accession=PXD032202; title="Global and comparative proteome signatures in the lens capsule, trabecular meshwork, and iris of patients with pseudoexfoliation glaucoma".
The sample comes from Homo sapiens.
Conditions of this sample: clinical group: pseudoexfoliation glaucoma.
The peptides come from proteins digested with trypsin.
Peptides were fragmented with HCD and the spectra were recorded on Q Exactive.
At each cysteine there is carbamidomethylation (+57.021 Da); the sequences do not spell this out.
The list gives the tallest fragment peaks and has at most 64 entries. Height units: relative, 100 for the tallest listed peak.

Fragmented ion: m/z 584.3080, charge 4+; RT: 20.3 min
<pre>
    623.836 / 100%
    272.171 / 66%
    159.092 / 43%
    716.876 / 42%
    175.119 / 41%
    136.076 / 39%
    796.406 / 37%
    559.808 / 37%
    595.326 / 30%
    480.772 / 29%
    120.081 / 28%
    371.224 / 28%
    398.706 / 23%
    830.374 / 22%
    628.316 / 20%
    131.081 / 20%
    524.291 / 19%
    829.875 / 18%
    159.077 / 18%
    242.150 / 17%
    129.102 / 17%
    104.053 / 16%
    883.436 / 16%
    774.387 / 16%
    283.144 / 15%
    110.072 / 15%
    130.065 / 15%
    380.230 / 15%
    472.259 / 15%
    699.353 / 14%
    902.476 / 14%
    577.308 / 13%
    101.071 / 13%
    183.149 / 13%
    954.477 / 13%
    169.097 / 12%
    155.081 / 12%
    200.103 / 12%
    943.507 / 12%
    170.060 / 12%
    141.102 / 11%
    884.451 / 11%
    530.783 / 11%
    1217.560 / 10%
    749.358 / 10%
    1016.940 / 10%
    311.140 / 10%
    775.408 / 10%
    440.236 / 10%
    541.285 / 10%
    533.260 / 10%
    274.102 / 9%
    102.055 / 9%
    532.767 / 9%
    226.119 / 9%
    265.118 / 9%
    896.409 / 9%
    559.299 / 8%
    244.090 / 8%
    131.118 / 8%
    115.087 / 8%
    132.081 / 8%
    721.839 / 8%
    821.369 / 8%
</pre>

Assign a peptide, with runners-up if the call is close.
EYRKPIDWGAASPAVQSFRR
Estimated probability: 0.99
Competing matches: none

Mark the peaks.
623.836 is y12++; 159.092 is imm W; 716.876 is y13++; 175.119 is y1; 136.076 is imm Y; 559.808 is y10++; 595.326 is y11++; 480.772 is y8++; 120.081 is imm F; 131.081 is internal AS-CO; 524.291 is y9++; 159.077 is internal AS; 774.387 is y14++; 472.259 is y8-NH3++; 902.476 is b7; 577.308 is b4; 101.071 is imm Q; 169.097 is internal PA; 200.103 is internal GAA; 943.507 is y17++; 141.102 is internal PA-CO; 884.451 is b7-H2O; 102.055 is a1; 265.118 is a2; 559.299 is b4-H2O